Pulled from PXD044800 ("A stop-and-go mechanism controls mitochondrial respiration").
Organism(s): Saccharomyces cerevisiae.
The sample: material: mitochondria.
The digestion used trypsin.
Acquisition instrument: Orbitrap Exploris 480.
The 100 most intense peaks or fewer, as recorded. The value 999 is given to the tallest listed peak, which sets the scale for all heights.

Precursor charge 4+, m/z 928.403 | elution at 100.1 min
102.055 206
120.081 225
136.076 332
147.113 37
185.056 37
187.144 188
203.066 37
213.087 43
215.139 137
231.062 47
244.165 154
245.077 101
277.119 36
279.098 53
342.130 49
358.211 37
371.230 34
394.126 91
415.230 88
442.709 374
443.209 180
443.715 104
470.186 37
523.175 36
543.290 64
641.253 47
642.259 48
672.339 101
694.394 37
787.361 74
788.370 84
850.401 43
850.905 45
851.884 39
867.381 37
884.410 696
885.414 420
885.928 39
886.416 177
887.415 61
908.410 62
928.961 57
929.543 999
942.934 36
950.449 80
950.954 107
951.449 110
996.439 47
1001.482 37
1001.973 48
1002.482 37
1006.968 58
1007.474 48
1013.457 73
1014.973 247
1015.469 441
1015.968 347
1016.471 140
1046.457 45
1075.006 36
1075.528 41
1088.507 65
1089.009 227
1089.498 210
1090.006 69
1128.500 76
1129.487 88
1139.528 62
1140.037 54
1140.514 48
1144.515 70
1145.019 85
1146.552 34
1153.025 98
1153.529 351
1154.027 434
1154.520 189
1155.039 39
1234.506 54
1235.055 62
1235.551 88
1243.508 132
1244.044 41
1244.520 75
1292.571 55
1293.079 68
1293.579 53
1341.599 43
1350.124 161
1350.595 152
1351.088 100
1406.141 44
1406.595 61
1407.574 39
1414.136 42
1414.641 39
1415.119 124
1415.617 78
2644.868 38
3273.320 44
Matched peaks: 102.06 is imm(E); 120.08 is imm(F); 136.08 is imm(Y); 147.11 is y1; 187.14 is a2; 203.07 is int. DD-CO; 213.09 is int. PD; 215.14 is b2; 231.06 is int. DD; 244.17 is y2; 245.08 is int. DE; 277.12 is int. EF; 279.10 is int. YD; 342.13 is int. DEP; 358.21 is y3; 371.23 is b4; 394.13 is int. YDD; 415.23 is y4; 442.71 is y8++; 443.21 is y8++ M+1; 443.72 is y8++ M+2; 470.19 is int. PDEQ; 543.29 is y5; 641.25 is int. PDEQGN; 672.34 is y6; 694.39 is b7; 787.36 is y7; 850.40 is b15++; 850.91 is b15++ M+1; 867.38 is y8-NH3; 884.41 is y8; 885.41 is y8 M+1; 885.93 is b16++; 886.42 is y8 M+2; 887.42 is y8 M+3; 950.45 is b17++; 950.95 is b17++ M+1; 951.45 is b17++ M+2; 996.44 is y9-NH3; 1013.46 is y9; 1014.97 is b18++; 1015.47 is b18++ M+1; 1015.97 is b18++ M+2; 1016.47 is b18++ M+3; 1088.51 is b19++; 1128.50 is y10; 1144.52 is b20-NH3++; 1145.02 is b20-NH3++ M+1; 1153.03 is b20++; 1243.51 is y11; 1244.52 is y11 M+1; 1406.60 is y12
Best hit: TLVGVSHTNEEVRNM[Dioxidation]AEEFEYDDEPDEQGNPK
Posterior probability: 0.80
Alternative assignments: none in contention
Precursor neutral mass: 3709.583 Da